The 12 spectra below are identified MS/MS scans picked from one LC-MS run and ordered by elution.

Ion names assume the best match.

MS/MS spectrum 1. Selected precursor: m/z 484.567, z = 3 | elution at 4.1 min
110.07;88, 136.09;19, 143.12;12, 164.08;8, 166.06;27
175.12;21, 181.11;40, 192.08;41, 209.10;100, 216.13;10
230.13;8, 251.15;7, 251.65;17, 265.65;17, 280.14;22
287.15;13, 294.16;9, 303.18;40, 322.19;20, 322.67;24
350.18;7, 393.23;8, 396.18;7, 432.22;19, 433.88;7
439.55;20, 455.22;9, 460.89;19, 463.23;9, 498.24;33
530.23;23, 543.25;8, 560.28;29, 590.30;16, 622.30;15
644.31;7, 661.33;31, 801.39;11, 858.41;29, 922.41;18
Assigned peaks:
  110.07 Imm-H
  175.12 y1
  181.11 a2
  209.10 b2
  251.15 internal LH
  265.65 b5(2+)
  280.14 b3
  294.16 b6(2+)
  303.18 y2
  322.19 internal HAL
  322.67 b7(2+)
  393.23 b4
  396.18 b8(2+)
  432.22 y3
  460.89 y12(3+)
  463.23 parent-CH4SO(3+)
  498.24 y9-CH4SO(2+)
  530.23 y9(2+)
  543.25 y4-NH3
  560.28 y4
  590.30 y11-CH4SO(2+)
  622.30 y11(2+)
  661.33 y5
  801.39 y7-CH4SO
  858.41 y8-CH4SO
  922.41 y8
Putative peptide: AHALHGGM(ox)TQEQR
Conf.: confident

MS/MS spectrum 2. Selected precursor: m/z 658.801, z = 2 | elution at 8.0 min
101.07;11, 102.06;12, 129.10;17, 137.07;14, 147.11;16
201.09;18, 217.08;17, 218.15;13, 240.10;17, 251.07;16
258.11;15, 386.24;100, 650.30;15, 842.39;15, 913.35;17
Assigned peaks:
  101.07 a1
  102.06 Imm-E
  129.10 y1-H2O
  147.11 y1
  201.09 internal EA
  218.15 y2
  240.10 b2-H2O
  258.11 b2
  386.24 y4
  650.30 parent-NH3(2+)
  842.39 y8-NH3
  913.35 b8-H2O
Putative peptide: QEAEQTEDPAAK
Conf.: fairly confident

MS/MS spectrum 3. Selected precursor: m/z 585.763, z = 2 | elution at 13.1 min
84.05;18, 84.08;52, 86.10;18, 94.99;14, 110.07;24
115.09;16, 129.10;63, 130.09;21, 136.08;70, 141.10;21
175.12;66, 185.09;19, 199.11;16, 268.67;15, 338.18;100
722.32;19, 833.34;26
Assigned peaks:
  84.05 Imm-E-H2O
  136.08 Imm-Y
  175.12 y1
  338.18 y2
  722.32 y6
  833.34 b7
Putative peptide: EYRPGDDYR
Conf.: fairly confident

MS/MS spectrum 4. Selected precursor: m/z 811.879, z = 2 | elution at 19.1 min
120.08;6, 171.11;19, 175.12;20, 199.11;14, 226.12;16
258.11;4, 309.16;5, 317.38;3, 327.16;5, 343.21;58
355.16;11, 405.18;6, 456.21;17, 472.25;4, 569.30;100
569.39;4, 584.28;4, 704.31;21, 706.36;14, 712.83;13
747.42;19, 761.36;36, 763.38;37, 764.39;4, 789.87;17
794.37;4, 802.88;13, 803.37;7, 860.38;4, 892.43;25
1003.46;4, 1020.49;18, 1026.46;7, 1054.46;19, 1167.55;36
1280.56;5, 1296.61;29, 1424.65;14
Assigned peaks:
  120.08 Imm-F
  171.11 a2
  175.12 y1
  199.11 b2
  226.12 internal PQ
  258.11 internal QE
  309.16 b3-H2O
  327.16 b3
  343.21 y3
  355.16 internal PQE
  405.18 internal QEF
  456.21 b4
  472.25 y4
  569.30 y5
  584.28 y10(2+)
  704.31 y12-NH3(2+)
  706.36 y6
  712.83 y12(2+)
  761.36 y13(2+)
  763.38 y7
  802.88 parent-H2O(2+)
  803.37 parent-NH3(2+)
  860.38 b7
  892.43 y8
  1003.46 y9-NH3
  1020.49 y9
  1026.46 a9
  1054.46 b9
  1167.55 y10
  1280.56 b11
  1296.61 y11
  1424.65 y12
Putative peptide: TPQEFQEGHPEPAR
Conf.: confident

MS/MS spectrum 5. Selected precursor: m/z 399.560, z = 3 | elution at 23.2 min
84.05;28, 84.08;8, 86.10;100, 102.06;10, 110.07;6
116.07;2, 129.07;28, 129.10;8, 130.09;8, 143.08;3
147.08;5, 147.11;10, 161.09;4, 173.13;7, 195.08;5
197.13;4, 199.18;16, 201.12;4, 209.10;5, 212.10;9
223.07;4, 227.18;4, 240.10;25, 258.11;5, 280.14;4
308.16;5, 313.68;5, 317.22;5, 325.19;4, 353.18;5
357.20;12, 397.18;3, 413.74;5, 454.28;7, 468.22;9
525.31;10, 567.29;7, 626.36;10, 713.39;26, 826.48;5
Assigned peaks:
  84.05 Imm-E-H2O
  84.08 Imm-K-NH3
  86.10 Imm-L/I
  102.06 a1
  110.07 Imm-H
  129.10 y1-H2O
  130.09 y1-NH3
  147.11 y1
  173.13 internal LS-CO
  199.18 internal IL-CO
  201.12 internal LS
  209.10 internal AH
  227.18 internal IL
  240.10 b2-H2O
  258.11 b2
  280.14 internal AHA
  313.68 y6(2+)
  317.22 y3
  353.18 b3-H2O
  357.20 y7(2+)
  397.18 internal STAH
  413.74 y8(2+)
  454.28 y4
  525.31 y5
  626.36 y6
  713.39 y7
  826.48 y8
Putative peptide: EQILSTAHAVK
Conf.: confident

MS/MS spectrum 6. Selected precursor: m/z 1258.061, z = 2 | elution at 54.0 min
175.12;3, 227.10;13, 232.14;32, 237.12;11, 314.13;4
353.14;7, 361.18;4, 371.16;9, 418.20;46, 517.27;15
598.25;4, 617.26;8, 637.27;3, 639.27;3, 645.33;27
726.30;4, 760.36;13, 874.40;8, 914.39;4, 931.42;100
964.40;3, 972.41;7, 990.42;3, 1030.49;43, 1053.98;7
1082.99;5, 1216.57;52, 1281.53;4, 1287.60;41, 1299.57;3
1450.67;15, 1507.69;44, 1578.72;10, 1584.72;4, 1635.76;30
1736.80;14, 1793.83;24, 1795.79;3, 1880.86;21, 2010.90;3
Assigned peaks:
  175.12 y1
  227.10 internal PE
  232.14 y2
  237.12 a2
  314.13 internal PES
  361.18 y3
  371.16 internal SGPE
  418.20 y4
  517.27 y5
  617.26 b6-H2O
  645.33 y6
  760.36 y7
  874.40 y8
  914.39 y9-NH3
  931.42 y9
  990.42 b11-H2O
  1030.49 y10
  1053.98 y21(2+)
  1216.57 y11
  1281.53 b14-H2O
  1287.60 y12
  1450.67 y13
  1507.69 y14
  1578.72 y15
  1635.76 y16
  1736.80 y17
  1793.83 y18
  1880.86 y19
Putative peptide: TYSGPESGTGAGYAWVGNDQVGEGR
Conf.: confident

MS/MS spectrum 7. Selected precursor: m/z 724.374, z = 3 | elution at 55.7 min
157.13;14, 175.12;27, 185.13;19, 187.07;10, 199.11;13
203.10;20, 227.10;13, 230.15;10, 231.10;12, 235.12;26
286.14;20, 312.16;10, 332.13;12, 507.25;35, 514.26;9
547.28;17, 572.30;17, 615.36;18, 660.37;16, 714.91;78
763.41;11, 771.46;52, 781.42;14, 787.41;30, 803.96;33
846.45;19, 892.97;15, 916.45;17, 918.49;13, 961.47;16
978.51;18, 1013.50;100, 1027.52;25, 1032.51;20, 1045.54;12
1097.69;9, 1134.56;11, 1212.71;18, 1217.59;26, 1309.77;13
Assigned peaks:
  175.12 y1
  507.25 y10(2+)
  615.36 y6
  763.41 b8-H2O
  781.42 b8
  787.41 y8
  916.45 y9
  1013.50 y10
  1027.52 b10-H2O
  1045.54 b10
Putative peptide: GLHTLSATYTLPEGDAAQAVR
Conf.: fairly confident
Further peaks fit a co-eluting peptide: TEGGAADWLTAEAR, 2+, precursor 724.34. Ions: b2 231.10, y5 547.28, y6 660.37, y7 846.45, y8 961.47, y9 1032.51, y12 1217.59

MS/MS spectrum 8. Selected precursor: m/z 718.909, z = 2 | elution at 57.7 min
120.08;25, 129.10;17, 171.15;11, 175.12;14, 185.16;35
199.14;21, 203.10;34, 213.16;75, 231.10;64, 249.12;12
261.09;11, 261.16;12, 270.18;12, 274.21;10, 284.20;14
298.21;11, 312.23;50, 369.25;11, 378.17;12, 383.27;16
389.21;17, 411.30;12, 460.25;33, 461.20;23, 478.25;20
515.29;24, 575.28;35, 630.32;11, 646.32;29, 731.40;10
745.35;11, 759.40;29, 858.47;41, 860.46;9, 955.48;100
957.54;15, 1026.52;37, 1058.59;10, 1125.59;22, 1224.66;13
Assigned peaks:
  171.15 internal VV-CO
  175.12 y1
  185.16 a2
  199.14 internal VV
  213.16 b2
  270.18 internal VVA
  298.21 internal VVV
  312.23 b3
  369.25 internal VVVA
  411.30 b4
  478.25 y9(2+)
  515.29 y5
  630.32 y6
  745.35 y7
  955.48 y9
  1026.52 y10
  1125.59 y11
  1224.66 y12
Putative peptide: IVVVAPIDDTPAAR
Conf.: confident

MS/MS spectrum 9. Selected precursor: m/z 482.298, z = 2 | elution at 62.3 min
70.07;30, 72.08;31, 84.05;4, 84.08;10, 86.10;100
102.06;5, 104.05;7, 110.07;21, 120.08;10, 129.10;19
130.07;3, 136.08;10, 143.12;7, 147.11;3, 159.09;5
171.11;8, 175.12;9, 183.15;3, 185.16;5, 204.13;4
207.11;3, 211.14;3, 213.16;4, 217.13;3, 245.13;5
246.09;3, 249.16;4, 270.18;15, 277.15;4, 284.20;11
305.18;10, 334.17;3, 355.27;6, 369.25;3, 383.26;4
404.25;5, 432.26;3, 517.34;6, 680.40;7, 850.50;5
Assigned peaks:
  72.08 Imm-V
  84.08 Imm-K-NH3
  86.10 Imm-L/I
  129.10 y1-H2O
  136.08 Imm-Y
  143.12 a2
  147.11 y1
  171.11 b2
  185.16 internal LV-CO
  204.13 y2
  213.16 internal LV
  249.16 internal LY-CO
  277.15 internal LY
  284.20 b3
  305.18 y3
  334.17 internal GLY
  404.25 y4
  517.34 y5
  680.40 y6
  850.50 y8
Putative peptide: LGLYLVTGK
Conf.: confident

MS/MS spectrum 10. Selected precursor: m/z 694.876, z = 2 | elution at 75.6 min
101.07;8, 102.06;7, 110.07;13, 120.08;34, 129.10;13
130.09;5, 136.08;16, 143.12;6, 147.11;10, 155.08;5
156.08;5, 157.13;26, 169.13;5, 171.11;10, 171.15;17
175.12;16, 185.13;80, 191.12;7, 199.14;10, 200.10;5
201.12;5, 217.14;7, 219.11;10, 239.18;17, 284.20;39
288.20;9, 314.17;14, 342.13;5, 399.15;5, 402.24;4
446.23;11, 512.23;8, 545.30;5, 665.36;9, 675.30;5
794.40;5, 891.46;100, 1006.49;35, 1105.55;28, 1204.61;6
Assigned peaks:
  102.06 Imm-E
  120.08 Imm-F
  143.12 internal AV-CO
  157.13 a2
  171.11 internal AV
  171.15 internal VV-CO
  175.12 y1
  185.13 b2
  199.14 internal VV
  284.20 b3
  288.20 y2
  314.17 internal VVD
  342.13 internal DPE
  446.23 y7(2+)
  665.36 y5
  794.40 y6
  891.46 y7
  1006.49 y8
  1105.55 y9
  1204.61 y10
Putative peptide: LAVVDPETFELR
Conf.: confident

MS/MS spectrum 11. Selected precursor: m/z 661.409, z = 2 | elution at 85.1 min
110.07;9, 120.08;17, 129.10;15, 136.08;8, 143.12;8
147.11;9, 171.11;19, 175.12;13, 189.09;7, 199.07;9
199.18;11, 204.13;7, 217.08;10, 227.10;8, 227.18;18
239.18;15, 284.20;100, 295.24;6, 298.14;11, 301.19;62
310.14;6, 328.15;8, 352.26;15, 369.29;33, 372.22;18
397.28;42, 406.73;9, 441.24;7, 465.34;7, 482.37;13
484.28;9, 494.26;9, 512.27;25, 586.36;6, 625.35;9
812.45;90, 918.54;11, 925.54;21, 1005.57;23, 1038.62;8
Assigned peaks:
  129.10 y1-H2O
  143.12 a2
  147.11 y1
  171.11 b2
  199.18 internal LL-CO
  204.13 y2
  227.10 internal PE
  227.18 internal LL
  284.20 b3
  301.19 y3
  310.14 internal PET-H2O
  328.15 internal PET
  369.29 a4
  372.22 y4
  397.28 b4
  406.73 y8(2+)
  441.24 internal LPET
  512.27 internal PETLA
  586.36 y6
  812.45 y8
  925.54 y9
  1038.62 y10
Putative peptide: LGLLLPETLAPGK
Conf.: confident

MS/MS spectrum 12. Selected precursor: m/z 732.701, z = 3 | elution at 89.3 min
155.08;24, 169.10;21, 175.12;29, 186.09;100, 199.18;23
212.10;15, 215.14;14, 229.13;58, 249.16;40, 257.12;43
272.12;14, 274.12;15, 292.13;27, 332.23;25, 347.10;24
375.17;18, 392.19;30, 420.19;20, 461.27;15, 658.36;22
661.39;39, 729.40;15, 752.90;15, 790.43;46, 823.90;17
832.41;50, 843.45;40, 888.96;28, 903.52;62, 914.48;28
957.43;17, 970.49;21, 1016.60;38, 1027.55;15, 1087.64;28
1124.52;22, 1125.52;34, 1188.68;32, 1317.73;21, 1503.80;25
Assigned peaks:
  186.09 b3
  229.13 a4
  257.12 b4
  274.12 internal IC(cam)
  292.13 internal GAY
  332.23 y3
  347.10 internal C(cam)GE
  392.19 a5
  420.19 b5
  461.27 y4
  661.39 y6
  790.43 y7
  823.90 y15-NH3(2+)
  832.41 y15(2+)
  888.96 y16(2+)
  903.52 y8
  970.49 y17(2+)
  1016.60 y9
  1087.64 y10
  1188.68 y11
  1317.73 y12
  1503.80 y14
Putative peptide: GAGAYIC(cam)GEETALLESLEGKK
Conf.: confident

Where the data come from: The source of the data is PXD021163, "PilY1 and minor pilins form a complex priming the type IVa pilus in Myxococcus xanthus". The sample under study is from Myxococcus xanthus DK 1622. The sample: strain: DK1622 derivative. Proteins were digested with trypsin. The instrument used was Q Exactive.